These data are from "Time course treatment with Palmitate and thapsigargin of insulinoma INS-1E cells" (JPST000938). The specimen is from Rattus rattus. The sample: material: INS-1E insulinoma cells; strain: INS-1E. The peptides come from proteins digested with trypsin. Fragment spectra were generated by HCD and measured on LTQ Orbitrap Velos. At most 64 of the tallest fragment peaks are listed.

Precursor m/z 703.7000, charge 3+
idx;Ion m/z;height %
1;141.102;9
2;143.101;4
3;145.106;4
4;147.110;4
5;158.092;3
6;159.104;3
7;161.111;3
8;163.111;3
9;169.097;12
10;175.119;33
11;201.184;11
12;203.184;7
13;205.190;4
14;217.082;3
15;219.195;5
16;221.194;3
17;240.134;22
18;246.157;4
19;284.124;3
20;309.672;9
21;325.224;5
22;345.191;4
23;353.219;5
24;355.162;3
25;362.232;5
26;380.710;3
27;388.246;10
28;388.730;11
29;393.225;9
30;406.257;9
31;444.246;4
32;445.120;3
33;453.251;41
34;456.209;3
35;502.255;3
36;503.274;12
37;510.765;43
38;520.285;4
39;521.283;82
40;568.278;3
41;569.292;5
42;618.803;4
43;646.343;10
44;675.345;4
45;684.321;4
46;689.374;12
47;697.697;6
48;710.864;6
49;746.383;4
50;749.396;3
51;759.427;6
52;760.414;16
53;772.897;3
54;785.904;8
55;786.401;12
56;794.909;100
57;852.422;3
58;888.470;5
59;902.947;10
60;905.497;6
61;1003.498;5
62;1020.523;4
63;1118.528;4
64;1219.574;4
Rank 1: [iTRAQ8plex]-TDPAALTDDEINRFAR, 0.99
Mods: an iTRAQ 8-plex tag on the N-terminus; Monoisotopic mass: 2108.0805 Da; Precursor error: -1.1 ppm; Cleavages seen: 13 of 15; Neutral mass: 2108.078 Da; Residues the ladder does not order: I11-R13
Assigned peaks: y1 175.119, y2 246.157, y3 393.225, y6++ 388.730, y7 905.497, y7++ 453.251, y8 1020.523, y8++ 510.765, y9++ 568.278, y10++ 618.803, y11++ 675.345, y12++ 710.864, y13++ 746.383, y14++ 794.909, y15++ 852.422, b1 406.257, b2 521.283, b4 689.374, b5 760.414, y1-NH3 158.092, y5-NH3 646.343, y6-NH3 759.427, y7-NH3 888.470, y7-H2O++ 444.246, y8-NH3 1003.498, y8-NH3++ 502.255, y9-NH3 1118.528, y10-NH3 1219.574, y14-H2O++ 785.904, y14-NH3++ 786.401, b2-H2O 503.274, p-H2O+++ 697.697, int(PA-CO) 141.102, int(PA) 169.097, int(TD) 217.082, int(PAA) 240.134, int(DPA) 284.124, int(PAAL) 353.219, int(DPAA) 355.162, int(PAALTD) 569.292